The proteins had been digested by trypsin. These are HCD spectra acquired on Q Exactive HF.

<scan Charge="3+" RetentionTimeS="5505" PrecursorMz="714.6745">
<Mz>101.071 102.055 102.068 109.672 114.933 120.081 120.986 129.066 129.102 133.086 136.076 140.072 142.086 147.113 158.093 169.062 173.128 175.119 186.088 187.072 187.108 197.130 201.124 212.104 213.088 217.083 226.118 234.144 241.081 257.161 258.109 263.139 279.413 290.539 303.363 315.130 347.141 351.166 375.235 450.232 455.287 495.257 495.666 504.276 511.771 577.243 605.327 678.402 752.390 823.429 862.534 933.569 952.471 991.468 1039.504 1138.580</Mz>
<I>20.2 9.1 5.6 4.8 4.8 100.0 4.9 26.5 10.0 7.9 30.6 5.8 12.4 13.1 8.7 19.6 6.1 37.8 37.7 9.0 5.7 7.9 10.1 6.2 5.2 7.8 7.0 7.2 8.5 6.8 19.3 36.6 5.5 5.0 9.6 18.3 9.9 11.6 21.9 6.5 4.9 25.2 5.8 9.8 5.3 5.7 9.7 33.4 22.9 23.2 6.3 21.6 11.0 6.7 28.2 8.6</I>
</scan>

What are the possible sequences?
{"GQELTEM[Oxidation]AQVSEAFTETVR": 0.99}

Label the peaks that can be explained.
175.119	y1
375.235	y3
504.276	y4
605.327	y5
752.390	y6
823.429	y7
952.471	y8
1039.504	y9
1138.580	y10
186.088	b2
315.130	b3
257.161	y2-NH3
169.062	b2-NH3
158.093	a2
173.128	internal TV-CO
187.108	internal VS
201.124	internal TV
217.083	internal SE
258.109	internal QE
347.141	internal M[Oxidation]AQ
101.071	imm(Q)
102.055	imm(E)
120.081	imm(F)

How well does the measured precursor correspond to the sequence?
Theory gives m/z 714.6722; the error is then +3.3 ppm.